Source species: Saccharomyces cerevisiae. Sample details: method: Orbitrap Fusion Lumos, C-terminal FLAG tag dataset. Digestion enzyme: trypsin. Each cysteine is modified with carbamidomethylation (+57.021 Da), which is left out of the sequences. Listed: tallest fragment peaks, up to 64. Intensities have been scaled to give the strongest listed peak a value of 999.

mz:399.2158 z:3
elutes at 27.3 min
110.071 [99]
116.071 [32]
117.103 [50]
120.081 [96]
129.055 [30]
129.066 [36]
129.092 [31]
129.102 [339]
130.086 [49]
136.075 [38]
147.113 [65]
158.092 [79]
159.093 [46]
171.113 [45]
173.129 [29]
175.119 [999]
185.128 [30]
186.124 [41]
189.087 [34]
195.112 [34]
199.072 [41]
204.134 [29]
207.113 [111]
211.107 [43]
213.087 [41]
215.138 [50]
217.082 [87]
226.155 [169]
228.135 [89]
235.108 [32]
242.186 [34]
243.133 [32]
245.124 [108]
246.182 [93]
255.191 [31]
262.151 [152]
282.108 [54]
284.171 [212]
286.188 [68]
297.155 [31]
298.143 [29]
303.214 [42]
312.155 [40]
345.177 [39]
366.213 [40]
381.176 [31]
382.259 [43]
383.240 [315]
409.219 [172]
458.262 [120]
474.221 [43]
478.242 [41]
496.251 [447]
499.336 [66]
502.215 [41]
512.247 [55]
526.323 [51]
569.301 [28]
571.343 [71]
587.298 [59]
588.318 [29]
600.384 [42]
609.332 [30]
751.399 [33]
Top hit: IKTDELSFSR [99%]
Mods: none; Theoretical neutral mass: 1194.6245 Da; Error: +0.9 ppm; Source protein: Serine/threonine-protein kinase RIO1 (RIO1, Q12196); Measured neutral mass: 1194.626 Da
Annotation: 175.119 (y_1), 262.151 (y_2), 409.219 (y_3), 496.251 (y_4), 609.332 (y_5), 242.186 (b_2), 458.262 (b_4), 587.298 (b_5), 158.092 (y_1-NH3), 245.124 (y_2-NH3), 478.242 (y_4-H2O), 189.087 (int. TD-CO), 199.072 (int. TD-H2O), 207.113 (int. SF-CO), 215.138 (int. EL-CO), 217.082 (int. TD), 235.108 (int. SF), 243.133 (int. EL), 345.177 (int. KTD), 474.221 (int. KTDE), 120.081 (imm(F))